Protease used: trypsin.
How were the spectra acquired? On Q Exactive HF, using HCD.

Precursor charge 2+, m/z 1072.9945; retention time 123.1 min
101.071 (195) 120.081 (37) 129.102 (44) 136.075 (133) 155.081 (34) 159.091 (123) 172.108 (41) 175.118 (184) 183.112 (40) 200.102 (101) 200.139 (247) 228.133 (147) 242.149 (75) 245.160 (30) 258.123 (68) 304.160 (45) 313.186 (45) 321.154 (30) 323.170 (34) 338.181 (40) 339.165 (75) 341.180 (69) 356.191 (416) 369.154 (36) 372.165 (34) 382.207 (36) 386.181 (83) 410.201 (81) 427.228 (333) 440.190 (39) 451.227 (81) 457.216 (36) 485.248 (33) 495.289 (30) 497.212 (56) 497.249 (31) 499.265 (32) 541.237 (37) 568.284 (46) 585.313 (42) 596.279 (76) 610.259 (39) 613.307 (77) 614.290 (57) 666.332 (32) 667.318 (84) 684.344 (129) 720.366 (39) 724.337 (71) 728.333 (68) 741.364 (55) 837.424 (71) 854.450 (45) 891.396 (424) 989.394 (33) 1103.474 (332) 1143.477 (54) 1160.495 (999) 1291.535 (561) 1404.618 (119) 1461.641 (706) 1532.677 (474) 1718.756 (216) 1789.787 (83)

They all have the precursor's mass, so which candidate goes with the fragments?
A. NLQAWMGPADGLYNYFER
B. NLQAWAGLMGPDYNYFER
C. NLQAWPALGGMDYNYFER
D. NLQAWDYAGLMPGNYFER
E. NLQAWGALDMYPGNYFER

B, which is NLQAWAGLMGPDYNYFER.

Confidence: 99%
Peak assignments: imm(Q) 101.071, imm(F) 120.081, imm(Y) 136.075, internal-GP 155.081, imm(W) 159.091, internal-QA-CO 172.108, y1 175.118, internal-QA 200.102, a2 200.139, b2 228.133, internal-LQ 242.149, internal-AW 258.123, y2 304.160, internal-LQA 313.186, b3-H2O 338.181, b3-NH3 339.165, b3 356.191, internal-QAW 386.181, b4-NH3 410.201, b4 427.228, y3 451.227, internal-QAWA 457.216, internal-LQAW 499.265, a5 585.313, b5-NH3 596.279, b5 613.307, y4 614.290, b6-H2O 666.332, b6-NH3 667.318, b6 684.344, b7-NH3 724.337, y5 728.333, b7 741.364, b8-NH3 837.424, b8 854.450, y6 891.396, y7-NH3 989.394, y8 1103.474, y9-NH3 1143.477, y9 1160.495, y10 1291.535, y11 1404.618, y12 1461.641, y13 1532.677, y14 1718.756, y15 1789.787